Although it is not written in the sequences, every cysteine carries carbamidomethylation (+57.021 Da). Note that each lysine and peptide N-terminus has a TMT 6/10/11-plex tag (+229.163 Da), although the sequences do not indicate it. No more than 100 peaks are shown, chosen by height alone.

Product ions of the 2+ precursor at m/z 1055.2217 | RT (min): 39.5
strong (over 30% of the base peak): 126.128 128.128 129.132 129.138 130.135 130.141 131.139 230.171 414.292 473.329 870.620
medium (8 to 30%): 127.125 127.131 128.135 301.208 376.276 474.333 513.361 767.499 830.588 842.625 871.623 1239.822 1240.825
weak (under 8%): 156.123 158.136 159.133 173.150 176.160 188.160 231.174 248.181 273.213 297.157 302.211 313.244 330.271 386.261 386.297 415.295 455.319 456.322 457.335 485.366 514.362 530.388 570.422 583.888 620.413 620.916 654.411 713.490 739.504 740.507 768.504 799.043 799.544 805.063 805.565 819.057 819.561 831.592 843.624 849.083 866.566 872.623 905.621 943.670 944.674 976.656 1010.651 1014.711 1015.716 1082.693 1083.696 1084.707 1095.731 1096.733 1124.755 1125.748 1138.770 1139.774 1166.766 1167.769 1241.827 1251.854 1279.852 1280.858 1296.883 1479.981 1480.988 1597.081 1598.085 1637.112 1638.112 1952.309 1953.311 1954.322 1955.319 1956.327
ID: ALVKPQAIKPK
Certainty: 0.99
Other possibilities: none in contention
Modified residues: only the fixed ones; Elemental formula: C88[13C]16H181N19[15N]4O21; Calculated monoisotopic mass: 2108.4221 Da; Matched intensity: 90%; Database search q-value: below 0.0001; Precursor neutral mass: 2108.429 Da
What each peak is:
m/z 376.276: y1
m/z 473.329: y2
m/z 830.588: y3
m/z 943.670: y4
m/z 1014.711: y5
m/z 1239.822: y7
m/z 620.413: y7 2+
m/z 1597.081: y8
m/z 799.043: y8 2+
m/z 301.208: b1
m/z 414.292: b2
m/z 513.361: b3
m/z 870.620: b4
m/z 1095.731: b6
m/z 1166.766: b7
m/z 583.888: b7 2+
m/z 1279.852: b8
m/z 1637.112: b9
m/z 819.057: b9 2+
m/z 455.319: y2-H2O
m/z 273.213: a1
m/z 386.297: a2
m/z 485.366: a3
m/z 842.625: a4
m/z 1138.770: a7
m/z 1251.854: a8
m/z 297.157: internal-PQA
m/z 457.335: internal-VK
m/z 570.422: internal-LVK
m/z 654.411: internal-KPQA
m/z 767.499: internal-PQAIK
m/z 230.171: tag ion
m/z 126.128: tag reporter
m/z 127.125: tag reporter
m/z 127.131: tag reporter
m/z 128.128: tag reporter
m/z 128.135: tag reporter
m/z 129.132: tag reporter
m/z 129.138: tag reporter
m/z 130.135: tag reporter
m/z 130.141: tag reporter
m/z 131.139: tag reporter
m/z 231.174: tag ion isotope
m/z 302.211: b1 isotope
m/z 415.295: b2 isotope
m/z 456.322: y2-H2O isotope
m/z 474.333: y2 isotope
m/z 514.362: b3 isotope
m/z 620.916: y7 2+ isotope
m/z 768.504: internal-PQAIK isotope
m/z 799.544: y8 2+ isotope
m/z 819.561: b9 2+ isotope
m/z 831.592: y3 isotope
m/z 843.624: a4 isotope
m/z 871.623: b4 isotope
m/z 872.623: b4 2nd isotope
m/z 944.674: y4 isotope
m/z 1015.716: y5 isotope
m/z 1096.733: b6 isotope
m/z 1139.774: a7 isotope
m/z 1167.769: b7 isotope
m/z 1240.825: y7 isotope
m/z 1241.827: y7 2nd isotope
m/z 1280.858: b8 isotope
m/z 1598.085: y8 isotope
m/z 1638.112: b9 isotope

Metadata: In terms of species, the sample is from Mus musculus. Conditions of this sample: material: skeletal muscle. The proteins had been digested by trypsin. The spectra were recorded on Q Exactive HF.